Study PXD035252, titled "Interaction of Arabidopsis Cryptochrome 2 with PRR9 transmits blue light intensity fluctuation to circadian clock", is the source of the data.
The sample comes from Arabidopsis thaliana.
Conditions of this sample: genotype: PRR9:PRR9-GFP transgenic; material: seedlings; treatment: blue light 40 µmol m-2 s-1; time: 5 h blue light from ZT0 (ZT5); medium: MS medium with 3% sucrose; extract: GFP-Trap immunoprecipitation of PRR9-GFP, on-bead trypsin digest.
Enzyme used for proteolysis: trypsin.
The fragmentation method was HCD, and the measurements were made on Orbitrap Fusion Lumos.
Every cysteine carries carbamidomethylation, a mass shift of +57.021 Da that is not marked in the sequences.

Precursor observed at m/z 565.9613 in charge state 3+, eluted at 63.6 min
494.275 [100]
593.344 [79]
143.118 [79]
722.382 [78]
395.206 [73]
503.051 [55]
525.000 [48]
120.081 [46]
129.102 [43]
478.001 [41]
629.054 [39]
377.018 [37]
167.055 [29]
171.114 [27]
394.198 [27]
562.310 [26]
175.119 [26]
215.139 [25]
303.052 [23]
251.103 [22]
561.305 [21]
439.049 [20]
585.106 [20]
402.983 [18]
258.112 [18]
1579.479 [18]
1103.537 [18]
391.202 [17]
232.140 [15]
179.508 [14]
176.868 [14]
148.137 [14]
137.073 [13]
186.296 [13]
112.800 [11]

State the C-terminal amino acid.
Residue: arginine (R).

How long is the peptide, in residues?
The peptide has 15 residues.

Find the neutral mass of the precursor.
The expression (m/z − 1.00728) × 3 evaluates to 1694.862 Da.

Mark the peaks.
immonium F: 120.081
a2+: 143.118
b2+: 171.114
y1+: 175.119
y2+: 232.140
int FKD: 391.202
y3+: 395.206
y4+: 494.275
b5+: 561.305
y5+: 593.344
y6+: 722.382
b10+: 1103.537

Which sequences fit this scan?
GLFKDPSTQEVVYGR - confident, 99%

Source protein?
E3 ubiquitin-protein ligase WAV3 (WAV3, Q9LTA6), residues 573 to 587; the same sequence is also encoded elsewhere (other genes: 2).

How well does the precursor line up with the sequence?
m/z (calc) = 565.9615; error = -0.4 ppm.

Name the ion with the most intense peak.
Ion: y4+. m/z: 494.275. Corresponds to the last 4 residues (VYGR), charge 1+.